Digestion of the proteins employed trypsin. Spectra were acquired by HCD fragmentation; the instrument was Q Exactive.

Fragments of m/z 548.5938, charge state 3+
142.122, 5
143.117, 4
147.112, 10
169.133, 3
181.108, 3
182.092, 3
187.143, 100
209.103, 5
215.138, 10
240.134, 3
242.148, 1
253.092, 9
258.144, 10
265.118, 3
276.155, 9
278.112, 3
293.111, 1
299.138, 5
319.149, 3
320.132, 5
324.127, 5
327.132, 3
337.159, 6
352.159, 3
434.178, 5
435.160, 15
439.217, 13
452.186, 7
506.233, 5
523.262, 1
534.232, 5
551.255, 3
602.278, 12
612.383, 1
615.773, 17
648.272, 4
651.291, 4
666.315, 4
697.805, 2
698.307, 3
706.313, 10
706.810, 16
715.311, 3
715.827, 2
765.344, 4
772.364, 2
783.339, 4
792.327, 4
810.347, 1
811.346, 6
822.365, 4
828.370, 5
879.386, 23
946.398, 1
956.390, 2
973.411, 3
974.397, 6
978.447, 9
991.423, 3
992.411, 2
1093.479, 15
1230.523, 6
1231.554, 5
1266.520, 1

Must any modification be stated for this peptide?
No, none to report.

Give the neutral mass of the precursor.
With 1.00728 as the proton mass, (m/z − 1.00728) × 3 = 1642.760 Da.

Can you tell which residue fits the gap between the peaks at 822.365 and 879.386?
Difference 57.021, in line with glycine (G) (residue mass 57.021).

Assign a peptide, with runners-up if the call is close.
{"TIQAHDVGGYYYEK": 0.99}

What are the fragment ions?
a2 at 187.143; y7 at 879.386; y10 2+ at 615.773; y12-NH3 2+ at 706.810; y9 at 1093.479; y3 at 439.217; y4 at 602.278; y1 at 147.112; y12-H2O 2+ at 706.313; b2 at 215.138; y2-H2O at 258.144; y8 at 978.447; y2 at 276.155; HD internal at 253.092; QAHD internal at 452.186; QAH internal at 337.159; AHD internal at 324.127; YY-CO internal at 299.138; AH internal at 209.103; y6 at 822.365; y11 2+ at 651.291; b6 at 666.315; y5 at 765.344; YY internal at 327.132; AH-CO internal at 181.108; YE-CO internal at 265.118; GGY internal at 278.112; HDV internal at 352.159; IQ internal at 242.148; YE internal at 293.111